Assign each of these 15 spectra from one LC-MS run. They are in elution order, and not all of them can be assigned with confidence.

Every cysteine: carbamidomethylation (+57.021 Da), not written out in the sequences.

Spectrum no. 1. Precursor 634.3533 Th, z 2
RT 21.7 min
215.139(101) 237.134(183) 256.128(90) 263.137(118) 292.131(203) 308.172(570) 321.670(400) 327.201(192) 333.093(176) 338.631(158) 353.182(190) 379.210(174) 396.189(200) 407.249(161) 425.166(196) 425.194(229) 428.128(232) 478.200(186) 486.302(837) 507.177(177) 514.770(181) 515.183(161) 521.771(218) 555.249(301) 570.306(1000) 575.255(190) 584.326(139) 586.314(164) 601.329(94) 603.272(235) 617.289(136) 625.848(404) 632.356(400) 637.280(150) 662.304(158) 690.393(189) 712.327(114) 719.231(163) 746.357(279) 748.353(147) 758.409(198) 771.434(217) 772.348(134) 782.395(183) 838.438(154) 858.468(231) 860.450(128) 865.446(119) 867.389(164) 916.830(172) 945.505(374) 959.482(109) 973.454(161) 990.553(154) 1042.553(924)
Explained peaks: 486.302 -> y4, 601.329 -> y5, 771.434 -> y7, 858.468 -> y8, 945.505 -> y9, 1042.553 -> y10, 521.771 -> y10^2+, 570.306 -> y11^2+, 782.395 -> b8, 865.446 -> b9-18, 625.848 -> precursor-17^2+
Proposed peptide: KPPSSVADTPLR
Conf.: 0.99
Close rivals: none close

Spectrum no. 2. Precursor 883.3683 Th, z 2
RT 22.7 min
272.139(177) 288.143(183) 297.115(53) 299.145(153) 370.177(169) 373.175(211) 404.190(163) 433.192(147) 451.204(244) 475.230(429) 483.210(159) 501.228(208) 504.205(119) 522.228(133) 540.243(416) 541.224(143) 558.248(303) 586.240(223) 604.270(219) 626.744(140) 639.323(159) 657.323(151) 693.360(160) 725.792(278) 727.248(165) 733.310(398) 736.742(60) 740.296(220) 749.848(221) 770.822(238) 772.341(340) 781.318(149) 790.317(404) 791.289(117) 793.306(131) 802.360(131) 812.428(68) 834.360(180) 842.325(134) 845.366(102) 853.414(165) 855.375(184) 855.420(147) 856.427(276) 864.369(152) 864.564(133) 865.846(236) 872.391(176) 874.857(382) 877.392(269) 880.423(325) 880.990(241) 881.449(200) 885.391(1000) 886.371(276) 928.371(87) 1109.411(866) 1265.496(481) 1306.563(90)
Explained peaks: 404.190 -> y3, 475.230 -> y4, 604.270 -> y5, 733.310 -> y6, 834.360 -> y7, 1109.411 -> y9, 1265.496 -> y11, 725.792 -> y13^2+, 790.317 -> y14^2+, 373.175 -> b4, 501.228 -> b5, 558.248 -> b6, 657.323 -> b7, 772.341 -> b8, 272.139 -> y2-18, 781.318 -> y14-18^2+, 540.243 -> b6-18, 541.224 -> b6-17, 874.857 -> precursor-17^2+
Proposed peptide: SVEGQGVDCTEEANDR
Conf.: 0.99
Close rivals: none close

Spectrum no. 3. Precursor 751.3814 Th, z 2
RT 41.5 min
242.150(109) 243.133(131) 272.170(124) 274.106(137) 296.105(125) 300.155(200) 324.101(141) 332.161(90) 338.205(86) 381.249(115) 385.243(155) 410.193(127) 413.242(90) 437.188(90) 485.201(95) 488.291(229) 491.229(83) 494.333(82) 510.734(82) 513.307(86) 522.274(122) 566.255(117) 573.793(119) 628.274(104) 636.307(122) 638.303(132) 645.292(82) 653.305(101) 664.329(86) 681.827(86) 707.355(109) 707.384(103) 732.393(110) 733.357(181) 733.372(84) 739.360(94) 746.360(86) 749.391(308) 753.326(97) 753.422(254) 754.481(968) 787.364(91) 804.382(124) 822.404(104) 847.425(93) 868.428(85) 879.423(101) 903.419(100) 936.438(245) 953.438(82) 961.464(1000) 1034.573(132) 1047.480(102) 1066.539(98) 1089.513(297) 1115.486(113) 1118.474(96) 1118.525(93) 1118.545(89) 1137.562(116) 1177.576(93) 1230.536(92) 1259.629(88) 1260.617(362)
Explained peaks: 961.464 -> y8, 1089.513 -> y9, 1259.629 -> y11, 243.133 -> b2, 300.155 -> b3, 413.242 -> b4, 385.243 -> a4
Proposed peptide: LEGLQPCEVSELK
Conf.: 0.90
Close rivals: none close

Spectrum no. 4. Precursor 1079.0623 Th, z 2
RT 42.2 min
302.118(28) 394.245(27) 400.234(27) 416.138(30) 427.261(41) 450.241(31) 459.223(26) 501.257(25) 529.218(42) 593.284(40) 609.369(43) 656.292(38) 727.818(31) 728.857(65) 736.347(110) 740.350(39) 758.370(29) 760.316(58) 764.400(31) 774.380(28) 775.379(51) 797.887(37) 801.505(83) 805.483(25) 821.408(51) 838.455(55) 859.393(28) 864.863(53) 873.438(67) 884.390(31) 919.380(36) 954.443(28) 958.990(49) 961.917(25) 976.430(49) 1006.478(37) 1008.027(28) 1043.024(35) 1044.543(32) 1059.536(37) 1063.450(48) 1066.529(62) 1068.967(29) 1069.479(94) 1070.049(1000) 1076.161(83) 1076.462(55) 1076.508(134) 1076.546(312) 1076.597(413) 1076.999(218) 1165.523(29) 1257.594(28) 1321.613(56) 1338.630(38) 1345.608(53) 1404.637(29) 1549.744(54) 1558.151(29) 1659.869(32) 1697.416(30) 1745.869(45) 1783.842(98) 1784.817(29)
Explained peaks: 1549.744 -> y15, 775.379 -> y15^2+, 1745.869 -> y17, 873.438 -> y17^2+, 1044.543 -> b10, 394.245 -> b4-18, 1070.049 -> precursor-18^2+
Proposed peptide: QIVAPVPHDSYSVLSVSSSGK
Conf.: 0.60
Close rivals: none close

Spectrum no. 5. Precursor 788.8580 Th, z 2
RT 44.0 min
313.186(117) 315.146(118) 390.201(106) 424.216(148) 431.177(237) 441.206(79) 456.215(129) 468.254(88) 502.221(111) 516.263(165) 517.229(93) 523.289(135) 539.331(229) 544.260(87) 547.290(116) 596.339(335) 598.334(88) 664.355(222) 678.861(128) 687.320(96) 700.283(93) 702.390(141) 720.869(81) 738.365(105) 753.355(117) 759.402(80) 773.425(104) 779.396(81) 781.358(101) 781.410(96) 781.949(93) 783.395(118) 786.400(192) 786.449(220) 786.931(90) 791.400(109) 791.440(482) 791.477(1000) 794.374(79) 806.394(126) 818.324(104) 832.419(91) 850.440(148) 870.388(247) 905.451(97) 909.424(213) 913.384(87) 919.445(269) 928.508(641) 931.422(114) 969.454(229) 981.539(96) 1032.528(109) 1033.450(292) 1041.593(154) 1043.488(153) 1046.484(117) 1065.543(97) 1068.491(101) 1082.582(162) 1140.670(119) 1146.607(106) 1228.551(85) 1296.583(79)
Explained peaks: 700.283 -> y5, 870.388 -> y7, 1033.450 -> y8, 517.229 -> y8^2+, 431.177 -> b4, 544.260 -> b5, 806.394 -> y7-64, 969.454 -> y8-64, 516.263 -> a5
Proposed peptide: SVEDIYGLM[+15.9949]CM[+15.9949]VK
Conf.: 0.90
Close rivals: none close

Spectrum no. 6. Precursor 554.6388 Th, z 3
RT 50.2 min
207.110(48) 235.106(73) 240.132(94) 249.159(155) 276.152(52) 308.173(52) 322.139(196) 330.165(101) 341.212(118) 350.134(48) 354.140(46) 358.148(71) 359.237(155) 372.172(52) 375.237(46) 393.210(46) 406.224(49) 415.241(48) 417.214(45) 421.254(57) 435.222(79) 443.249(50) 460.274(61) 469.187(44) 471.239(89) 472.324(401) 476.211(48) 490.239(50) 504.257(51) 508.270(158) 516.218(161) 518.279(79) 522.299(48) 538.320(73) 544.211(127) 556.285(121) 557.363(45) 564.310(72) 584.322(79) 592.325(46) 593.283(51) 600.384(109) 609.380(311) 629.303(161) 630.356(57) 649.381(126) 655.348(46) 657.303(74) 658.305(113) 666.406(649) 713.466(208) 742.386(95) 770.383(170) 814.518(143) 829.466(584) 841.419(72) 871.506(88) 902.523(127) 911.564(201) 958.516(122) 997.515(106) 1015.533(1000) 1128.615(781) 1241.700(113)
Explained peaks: 359.237 -> y3, 472.324 -> y4, 609.380 -> y5, 666.406 -> y6, 829.466 -> y7, 415.241 -> y7^2+, 958.516 -> y8, 1015.533 -> y9, 508.270 -> y9^2+, 1128.615 -> y10, 1241.700 -> y11, 649.381 -> y6-17, 471.239 -> y8-17^2+, 997.515 -> y9-18, 240.132 -> b3-18, 235.106 -> internal AY, 308.173 -> internal GHL, 322.139 -> internal SAY, 350.134 -> internal GEY, 421.254 -> internal GHLL, 435.222 -> internal SAYI
Proposed peptide: VSAYILGEYGHLLAR
Conf.: 0.99
Close rivals: none close

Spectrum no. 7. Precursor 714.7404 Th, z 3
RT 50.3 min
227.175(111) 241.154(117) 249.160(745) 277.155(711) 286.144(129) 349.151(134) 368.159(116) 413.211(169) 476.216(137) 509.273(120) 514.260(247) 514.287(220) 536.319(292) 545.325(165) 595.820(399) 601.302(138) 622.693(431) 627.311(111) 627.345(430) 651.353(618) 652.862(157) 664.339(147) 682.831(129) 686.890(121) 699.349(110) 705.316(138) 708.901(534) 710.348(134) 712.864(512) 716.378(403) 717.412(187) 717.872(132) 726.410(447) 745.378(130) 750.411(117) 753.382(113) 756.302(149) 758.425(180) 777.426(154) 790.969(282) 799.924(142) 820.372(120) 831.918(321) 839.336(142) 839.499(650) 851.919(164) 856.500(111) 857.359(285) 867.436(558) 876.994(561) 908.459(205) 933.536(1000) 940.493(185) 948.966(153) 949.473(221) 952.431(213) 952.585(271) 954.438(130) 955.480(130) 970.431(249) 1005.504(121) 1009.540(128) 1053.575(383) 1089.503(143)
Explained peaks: 413.211 -> y3, 514.260 -> y4, 627.345 -> y5, 726.410 -> y6, 839.499 -> y7, 952.585 -> y8, 545.325 -> y9^2+, 790.969 -> y14^2+, 876.994 -> y16^2+, 933.536 -> y17^2+, 622.693 -> y17^3+, 277.155 -> b2, 699.349 -> b6, 940.493 -> b9, 1053.575 -> b10, 595.820 -> b11^2+, 708.901 -> b13^2+, 758.425 -> b14^2+, 536.319 -> y9-18^2+, 856.500 -> b16-18^2+, 249.160 -> a2, 227.175 -> internal LL, 368.159 -> internal THE
Proposed peptide: YLLGDHAGLIHLLVITHEK
Conf.: 0.99
Close rivals: none close

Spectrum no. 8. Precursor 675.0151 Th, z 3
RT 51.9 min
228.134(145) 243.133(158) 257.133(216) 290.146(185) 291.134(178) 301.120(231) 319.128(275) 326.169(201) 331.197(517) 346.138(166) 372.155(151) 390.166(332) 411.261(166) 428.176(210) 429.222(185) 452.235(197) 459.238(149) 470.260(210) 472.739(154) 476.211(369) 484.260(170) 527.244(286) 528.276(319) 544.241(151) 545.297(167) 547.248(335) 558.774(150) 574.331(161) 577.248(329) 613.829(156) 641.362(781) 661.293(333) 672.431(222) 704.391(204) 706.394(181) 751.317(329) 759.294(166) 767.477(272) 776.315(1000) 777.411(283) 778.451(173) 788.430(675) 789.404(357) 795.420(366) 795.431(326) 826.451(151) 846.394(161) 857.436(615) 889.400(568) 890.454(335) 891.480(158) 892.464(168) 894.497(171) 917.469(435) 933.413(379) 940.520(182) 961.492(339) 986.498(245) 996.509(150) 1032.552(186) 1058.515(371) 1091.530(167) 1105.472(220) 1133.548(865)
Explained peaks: 331.197 -> y3, 545.297 -> y5, 857.436 -> y8, 429.222 -> y8^2+, 472.739 -> y9^2+, 1058.515 -> y10, 470.260 -> b4, 795.420 -> b7, 894.497 -> b8, 528.276 -> y5-17, 777.411 -> b7-18
Proposed peptide: QIDLPLDVANSPNTDVPSK
Conf.: 0.90
Close rivals: none close

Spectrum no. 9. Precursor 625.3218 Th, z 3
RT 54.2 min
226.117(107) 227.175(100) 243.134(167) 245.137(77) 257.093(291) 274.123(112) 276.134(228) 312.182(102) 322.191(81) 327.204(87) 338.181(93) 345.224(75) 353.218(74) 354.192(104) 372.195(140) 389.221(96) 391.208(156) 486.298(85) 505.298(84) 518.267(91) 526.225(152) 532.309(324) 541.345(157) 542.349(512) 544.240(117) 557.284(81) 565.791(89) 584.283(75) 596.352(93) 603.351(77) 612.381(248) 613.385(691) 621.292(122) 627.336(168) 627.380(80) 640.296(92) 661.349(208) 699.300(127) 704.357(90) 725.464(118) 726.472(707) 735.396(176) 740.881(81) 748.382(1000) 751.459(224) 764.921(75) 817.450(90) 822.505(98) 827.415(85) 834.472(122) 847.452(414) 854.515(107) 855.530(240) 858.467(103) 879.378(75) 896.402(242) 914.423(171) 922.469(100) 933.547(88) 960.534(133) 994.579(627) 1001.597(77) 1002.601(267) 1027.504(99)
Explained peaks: 532.309 -> y5, 661.349 -> y6, 748.382 -> y7, 847.452 -> y8, 960.534 -> y9, 544.240 -> b5, 914.423 -> b8, 1027.504 -> b9, 526.225 -> b5-18, 640.296 -> b6-17, 896.402 -> b8-18
Proposed peptide: EAQNTIQELVSESGQLK
Conf.: 0.90
Close rivals: none close

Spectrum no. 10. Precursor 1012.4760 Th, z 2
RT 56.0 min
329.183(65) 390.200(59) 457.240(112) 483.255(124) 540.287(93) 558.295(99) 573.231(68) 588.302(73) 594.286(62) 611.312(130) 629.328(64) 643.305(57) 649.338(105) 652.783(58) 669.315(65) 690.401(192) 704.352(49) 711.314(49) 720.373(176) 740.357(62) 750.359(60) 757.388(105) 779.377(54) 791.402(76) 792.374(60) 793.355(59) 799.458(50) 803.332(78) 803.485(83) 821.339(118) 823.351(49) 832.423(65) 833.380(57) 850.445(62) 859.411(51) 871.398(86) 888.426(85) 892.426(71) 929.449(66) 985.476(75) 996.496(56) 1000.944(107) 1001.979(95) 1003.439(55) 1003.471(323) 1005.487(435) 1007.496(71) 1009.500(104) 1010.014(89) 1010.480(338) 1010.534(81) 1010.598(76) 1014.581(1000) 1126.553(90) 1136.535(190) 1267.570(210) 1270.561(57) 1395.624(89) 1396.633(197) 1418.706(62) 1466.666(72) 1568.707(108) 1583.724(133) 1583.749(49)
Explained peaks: 390.200 -> y4, 1005.487 -> y9, 1136.535 -> y10, 1267.570 -> y11, 1395.624 -> y13, 1466.666 -> y14, 329.183 -> b3, 457.240 -> b4, 558.295 -> b5, 629.328 -> b6, 757.388 -> b8, 888.426 -> b9, 540.287 -> b5-18, 611.312 -> b6-18, 669.315 -> b7-17, 740.357 -> b8-17, 871.398 -> b9-17, 1003.471 -> precursor-18^2+
Proposed peptide: QSLQTAGAMMPEFLEGDAK
Conf.: 0.90
Close rivals: none close

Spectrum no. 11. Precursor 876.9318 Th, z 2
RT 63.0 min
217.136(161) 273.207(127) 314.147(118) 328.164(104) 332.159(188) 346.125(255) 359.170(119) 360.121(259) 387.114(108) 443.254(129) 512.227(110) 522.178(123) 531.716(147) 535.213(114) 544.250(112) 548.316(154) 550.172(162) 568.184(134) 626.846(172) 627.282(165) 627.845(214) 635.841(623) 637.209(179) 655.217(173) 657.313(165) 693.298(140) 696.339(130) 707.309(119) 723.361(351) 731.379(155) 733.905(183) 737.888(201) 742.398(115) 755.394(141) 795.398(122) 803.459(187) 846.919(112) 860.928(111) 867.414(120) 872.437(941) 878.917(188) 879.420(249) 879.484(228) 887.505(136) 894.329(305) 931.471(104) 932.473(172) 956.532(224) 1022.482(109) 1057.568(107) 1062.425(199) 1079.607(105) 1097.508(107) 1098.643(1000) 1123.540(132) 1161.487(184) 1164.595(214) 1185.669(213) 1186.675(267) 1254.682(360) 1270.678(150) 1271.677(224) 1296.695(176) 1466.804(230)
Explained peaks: 1098.643 -> y10, 1185.669 -> y11, 568.184 -> b5, 655.217 -> b6, 387.114 -> b4-18, 550.172 -> b5-18, 637.209 -> b6-18, 1186.675 -> y11 M+1
Proposed peptide: DSDSYSPGISLLELEK
Conf.: 0.60
Close rivals: none close

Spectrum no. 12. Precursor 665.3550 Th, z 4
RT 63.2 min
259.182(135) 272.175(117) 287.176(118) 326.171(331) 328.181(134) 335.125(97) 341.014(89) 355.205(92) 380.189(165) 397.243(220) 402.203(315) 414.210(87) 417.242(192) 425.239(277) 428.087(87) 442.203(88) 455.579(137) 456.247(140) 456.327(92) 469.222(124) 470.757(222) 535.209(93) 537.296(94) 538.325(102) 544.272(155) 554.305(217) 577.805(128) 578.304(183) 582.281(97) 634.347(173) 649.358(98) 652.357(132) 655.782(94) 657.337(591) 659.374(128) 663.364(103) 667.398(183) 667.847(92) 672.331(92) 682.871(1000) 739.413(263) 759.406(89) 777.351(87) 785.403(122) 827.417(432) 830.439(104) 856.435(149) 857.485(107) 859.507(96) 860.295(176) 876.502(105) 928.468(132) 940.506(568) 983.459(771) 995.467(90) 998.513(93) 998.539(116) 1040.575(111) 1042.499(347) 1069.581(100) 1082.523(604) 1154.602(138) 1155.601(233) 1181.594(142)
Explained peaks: 417.242 -> y3, 554.305 -> y4, 667.398 -> y5, 827.417 -> y6, 414.210 -> y6^2+, 940.506 -> y7, 470.757 -> y7^2+, 1154.602 -> y9, 577.805 -> y9^2+, 634.347 -> y10^2+, 682.871 -> y11^2+, 455.579 -> y11^3+, 739.413 -> y12^2+, 657.337 -> b6, 983.459 -> b10, 1082.523 -> b11, 1181.594 -> b12, 326.171 -> internal PLD, 425.239 -> internal PLDV, 538.325 -> internal PLDVL, 578.304 -> y9^2+ M+1
Proposed peptide: VGSHIYPGDGVVLPLDVLCLHLER
Conf.: 0.99
Close rivals: none close

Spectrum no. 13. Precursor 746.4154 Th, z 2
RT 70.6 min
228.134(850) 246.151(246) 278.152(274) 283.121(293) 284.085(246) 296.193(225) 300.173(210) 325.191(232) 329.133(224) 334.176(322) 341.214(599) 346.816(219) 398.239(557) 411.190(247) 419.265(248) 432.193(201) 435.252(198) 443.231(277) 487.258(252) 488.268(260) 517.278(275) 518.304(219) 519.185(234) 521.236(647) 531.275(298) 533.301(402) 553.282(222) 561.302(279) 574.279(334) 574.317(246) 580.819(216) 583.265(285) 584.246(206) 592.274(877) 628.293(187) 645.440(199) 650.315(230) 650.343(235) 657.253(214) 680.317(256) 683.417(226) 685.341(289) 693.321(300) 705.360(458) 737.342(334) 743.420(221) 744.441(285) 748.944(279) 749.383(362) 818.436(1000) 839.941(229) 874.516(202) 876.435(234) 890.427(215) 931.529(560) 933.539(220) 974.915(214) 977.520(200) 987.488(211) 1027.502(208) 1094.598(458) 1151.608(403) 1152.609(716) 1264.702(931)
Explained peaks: 278.152 -> y2, 521.236 -> y5, 592.274 -> y6, 705.360 -> y7, 818.436 -> y8, 931.529 -> y9, 1094.598 -> y10, 1151.608 -> y11, 1264.702 -> y12, 228.134 -> b2, 341.214 -> b3, 398.239 -> b4, 561.302 -> b5, 334.176 -> internal LGY
Proposed peptide: NLLGYILLAGEGMK
Conf.: 0.99
Close rivals: none close

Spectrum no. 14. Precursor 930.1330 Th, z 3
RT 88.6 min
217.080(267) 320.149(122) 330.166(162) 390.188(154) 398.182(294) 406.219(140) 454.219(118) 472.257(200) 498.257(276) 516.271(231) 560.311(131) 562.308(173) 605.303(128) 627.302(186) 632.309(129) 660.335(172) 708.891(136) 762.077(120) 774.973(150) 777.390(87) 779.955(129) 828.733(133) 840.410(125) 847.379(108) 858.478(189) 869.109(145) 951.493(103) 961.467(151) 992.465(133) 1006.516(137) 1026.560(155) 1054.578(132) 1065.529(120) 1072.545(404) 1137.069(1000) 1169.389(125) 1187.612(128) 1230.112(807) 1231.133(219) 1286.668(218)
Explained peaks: 961.467 -> y8, 1072.545 -> y19^2+, 1137.069 -> y20^2+, 1230.112 -> y22^2+, 1286.668 -> y23^2+, 217.080 -> b2, 330.166 -> b3, 516.271 -> b5, 1006.516 -> y18-17^2+, 498.257 -> b5-18, 627.302 -> b6-18
Proposed peptide: SELSVEDVSELVEIGLQIFHSSENK
Conf.: 0.60
Close rivals: none close

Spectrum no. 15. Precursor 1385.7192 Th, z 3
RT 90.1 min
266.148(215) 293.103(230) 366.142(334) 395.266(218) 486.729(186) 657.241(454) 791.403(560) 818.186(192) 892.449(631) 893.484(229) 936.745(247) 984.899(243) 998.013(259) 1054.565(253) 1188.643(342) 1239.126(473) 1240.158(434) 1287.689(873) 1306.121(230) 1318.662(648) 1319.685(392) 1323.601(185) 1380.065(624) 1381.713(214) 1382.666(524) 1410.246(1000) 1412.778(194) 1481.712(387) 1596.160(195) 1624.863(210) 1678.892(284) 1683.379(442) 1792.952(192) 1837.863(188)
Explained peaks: 266.148 -> y4^2+, 791.403 -> y6, 892.449 -> y7, 1318.662 -> y11, 1481.712 -> y12, 1239.126 -> y21^2+, 1678.892 -> b16, 1380.065 -> precursor-17^3+
Proposed peptide: TVITPDPTINIDELGVPWSIALNLTYPETVTPYNIER
Conf.: 0.60
Close rivals: none close

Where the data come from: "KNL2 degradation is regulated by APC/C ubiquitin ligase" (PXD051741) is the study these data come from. Sample: Arabidopsis thaliana. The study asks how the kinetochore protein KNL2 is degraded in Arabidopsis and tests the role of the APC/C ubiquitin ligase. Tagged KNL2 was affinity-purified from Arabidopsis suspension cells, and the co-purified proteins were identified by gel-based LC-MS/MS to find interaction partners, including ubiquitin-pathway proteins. Recorded for this sample: extract: IgG bead affinity purification, in-gel tryptic digest. Peptides were generated by digestion with trypsin. Note that the instrument was maXis.